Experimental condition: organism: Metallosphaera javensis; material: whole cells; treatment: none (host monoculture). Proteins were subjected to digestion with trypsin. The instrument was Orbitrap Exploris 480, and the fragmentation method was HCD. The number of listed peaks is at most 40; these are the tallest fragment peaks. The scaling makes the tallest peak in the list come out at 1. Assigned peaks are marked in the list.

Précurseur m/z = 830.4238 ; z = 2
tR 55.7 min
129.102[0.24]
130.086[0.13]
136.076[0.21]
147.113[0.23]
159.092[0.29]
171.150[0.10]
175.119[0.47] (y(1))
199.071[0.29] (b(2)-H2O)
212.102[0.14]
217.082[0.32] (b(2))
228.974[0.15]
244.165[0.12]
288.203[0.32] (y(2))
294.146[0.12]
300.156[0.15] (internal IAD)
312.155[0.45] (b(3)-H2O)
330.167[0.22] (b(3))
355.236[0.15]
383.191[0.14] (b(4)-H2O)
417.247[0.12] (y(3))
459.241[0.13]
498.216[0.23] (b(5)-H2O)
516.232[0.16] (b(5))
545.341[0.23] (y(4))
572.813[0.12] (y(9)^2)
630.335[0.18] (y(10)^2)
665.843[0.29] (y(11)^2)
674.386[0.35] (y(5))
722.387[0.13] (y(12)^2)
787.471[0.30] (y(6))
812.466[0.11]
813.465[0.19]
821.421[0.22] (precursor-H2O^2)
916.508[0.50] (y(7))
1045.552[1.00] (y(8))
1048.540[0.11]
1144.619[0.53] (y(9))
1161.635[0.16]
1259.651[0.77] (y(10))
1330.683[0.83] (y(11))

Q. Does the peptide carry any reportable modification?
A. Modifications to report: none.

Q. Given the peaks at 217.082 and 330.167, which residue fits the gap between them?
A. Between the peaks lies a gap of 113.085, matching leucine or isoleucine (L/I), for which the residue mass is 113.084.

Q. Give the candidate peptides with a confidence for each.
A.
1) ESIADVEEIEKEIR: 99%

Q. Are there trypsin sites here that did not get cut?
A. 1 left uncut: after K11.

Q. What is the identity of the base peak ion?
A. m/z 1045.552 is y(8): the last 8 residues (EEIEKEIR), charge 1+.